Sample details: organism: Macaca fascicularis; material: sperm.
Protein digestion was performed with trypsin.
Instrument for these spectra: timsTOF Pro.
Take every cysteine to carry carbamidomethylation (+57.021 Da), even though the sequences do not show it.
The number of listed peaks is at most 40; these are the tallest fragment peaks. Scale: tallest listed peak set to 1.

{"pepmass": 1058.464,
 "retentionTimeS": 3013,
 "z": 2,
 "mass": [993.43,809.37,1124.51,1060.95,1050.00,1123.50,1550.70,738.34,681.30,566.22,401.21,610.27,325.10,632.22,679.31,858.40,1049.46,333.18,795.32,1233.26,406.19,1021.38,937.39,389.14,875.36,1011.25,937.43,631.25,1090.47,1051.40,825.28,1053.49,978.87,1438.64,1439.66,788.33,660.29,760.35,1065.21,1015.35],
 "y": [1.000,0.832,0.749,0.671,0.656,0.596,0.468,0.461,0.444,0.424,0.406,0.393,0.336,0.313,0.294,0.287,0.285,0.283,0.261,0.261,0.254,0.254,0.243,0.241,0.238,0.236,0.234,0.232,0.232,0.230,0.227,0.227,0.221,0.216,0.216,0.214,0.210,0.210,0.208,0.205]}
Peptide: CYLELDQAWQAQNYGEK (99%)
Chemical formula: C93H134N24O31S | Explained intensity: 43% | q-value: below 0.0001 | Measured neutral mass: 2114.913 Da
Fragment ions:
333.18 y3
566.22 b4
610.27 y5
679.31 b5
738.34 y6
809.37 y7
937.43 y8
993.43 b8
1049.46 prec-H2O(2+)
1123.50 y9
1124.51 y9 13C
1550.70 y13